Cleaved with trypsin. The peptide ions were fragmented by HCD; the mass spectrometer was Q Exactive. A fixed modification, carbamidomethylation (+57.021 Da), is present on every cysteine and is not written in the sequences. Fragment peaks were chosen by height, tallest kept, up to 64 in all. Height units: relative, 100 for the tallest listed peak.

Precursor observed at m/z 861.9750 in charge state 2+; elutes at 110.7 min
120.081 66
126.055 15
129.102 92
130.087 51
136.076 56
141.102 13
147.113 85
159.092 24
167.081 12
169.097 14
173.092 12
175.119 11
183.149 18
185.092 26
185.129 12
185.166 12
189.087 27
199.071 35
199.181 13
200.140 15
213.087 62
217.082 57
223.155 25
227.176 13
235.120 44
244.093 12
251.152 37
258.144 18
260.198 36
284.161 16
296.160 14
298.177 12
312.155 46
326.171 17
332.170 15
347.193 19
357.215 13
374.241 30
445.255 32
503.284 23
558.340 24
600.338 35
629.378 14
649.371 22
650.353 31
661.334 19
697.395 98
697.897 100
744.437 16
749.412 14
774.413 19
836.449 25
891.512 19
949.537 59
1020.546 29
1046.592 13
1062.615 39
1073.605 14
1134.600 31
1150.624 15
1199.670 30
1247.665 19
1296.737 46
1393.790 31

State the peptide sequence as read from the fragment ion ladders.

The uncharged mass of the precursor at m/z 861.9750 (2+) is 1721.935 Da.

Reading from the C-terminal end, the y series starts at water plus a proton (19.018):
y1 147.113: +128.095 = K
y2 260.198: +113.085 = L/I
y3 374.241: +114.043 = N
y4 503.284: +129.043 = E
y5 650.353: +147.069 = F
y6 749.412: +99.059 = V
y7 836.449: +87.037 = S
y8 949.537: +113.088 = L/I
y9 1062.615: +113.078 = L/I
y10 1199.670: +137.055 = H
y11 1296.737: +97.067 = P
y12 1393.790: +97.053 = P
From the last y ion to the intact peptide (MH+): 329.15 = a stretch of undetermined residues

Beginning at a proton (1.007), read the b ions from the N-terminus:
b2 217.082: +216.075 = maybe D + T, or E + S; order not shown
b? 661.334: +444.252 = a stretch of undetermined residues
b? 774.413: +113.079 = L/I
b? 1073.605: +299.192 = a stretch of undetermined residues

Across the two ladders, b 217.082 to the complement of y 1393.790: 113.08 = L/I

Result: [gap 216.075]LPPHLLSVFENLK, incomplete where a mass is shown. L stands for leucine or isoleucine, which have the same mass.

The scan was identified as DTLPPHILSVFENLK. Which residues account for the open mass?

- DT: calculated 216.075, observed 216.075
The whole peptide comes to 1721.935 Da, against 1721.935 measured.

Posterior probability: 99%
Annotated peaks: 697.897 -> y12++ 13C | 697.395 -> y12++ | 129.102 -> y1-H2O | 147.113 -> y1 | 120.081 -> immonium F | 949.537 -> y8 | 217.082 -> b2 | 130.087 -> y1-NH3 | 312.155 -> b3-H2O | 1296.737 -> y11 | 235.120 -> int(PH) | 1062.615 -> y9 | 251.152 -> int(HI) | 260.198 -> y2 | 600.338 -> y10++ | 199.071 -> b2-H2O | 445.255 -> int(LPPH) | 650.353 -> y5 | 1393.790 -> y12 | 374.241 -> y3 | 1199.670 -> y10 | 189.087 -> a2 | 223.155 -> int(HI-CO) | 836.449 -> y7 | 558.340 -> int(PPHIL) | 503.284 -> y4 | 661.334 -> b6 | 774.413 -> b7 | 332.170 -> int(PPH) | 749.412 -> y6 | 1073.605 -> b10 | 199.181 -> int(IL-CO) | 357.215 -> y3-NH3 | 227.176 -> int(IL) | 244.093 -> int(EN)